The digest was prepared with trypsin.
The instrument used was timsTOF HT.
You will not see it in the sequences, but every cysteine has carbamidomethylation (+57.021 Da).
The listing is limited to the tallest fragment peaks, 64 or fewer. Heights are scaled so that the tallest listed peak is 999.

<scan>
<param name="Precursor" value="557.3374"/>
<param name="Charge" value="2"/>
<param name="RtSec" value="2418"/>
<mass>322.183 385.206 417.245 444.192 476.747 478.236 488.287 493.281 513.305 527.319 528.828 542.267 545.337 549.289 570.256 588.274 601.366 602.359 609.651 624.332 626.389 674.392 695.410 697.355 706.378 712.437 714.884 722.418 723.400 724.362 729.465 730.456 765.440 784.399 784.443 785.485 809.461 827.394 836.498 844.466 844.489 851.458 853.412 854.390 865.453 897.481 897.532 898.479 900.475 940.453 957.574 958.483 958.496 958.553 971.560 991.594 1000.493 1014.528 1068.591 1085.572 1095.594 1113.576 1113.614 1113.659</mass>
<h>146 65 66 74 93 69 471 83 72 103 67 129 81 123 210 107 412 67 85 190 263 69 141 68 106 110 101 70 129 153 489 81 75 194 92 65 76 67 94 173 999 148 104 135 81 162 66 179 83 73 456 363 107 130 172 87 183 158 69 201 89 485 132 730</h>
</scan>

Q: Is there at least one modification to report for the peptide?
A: None.

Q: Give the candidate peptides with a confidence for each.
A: GVLDKIAEIR
How sure: 0.99

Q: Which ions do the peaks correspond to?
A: 417.25 is y3 | 488.29 is y4 | 601.37 is y5 | 729.47 is y6 | 844.49 is y7 | 957.57 is y8 | 528.83 is y9^2+ | 385.21 is b4 | 513.31 is b5 | 626.39 is b6 | 712.44 is y6-NH3 | 1113.66 is precursor

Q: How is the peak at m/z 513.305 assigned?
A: The signal at m/z 513.305 is annotated b5: the first 5 residues (GVLDK), charge 1+.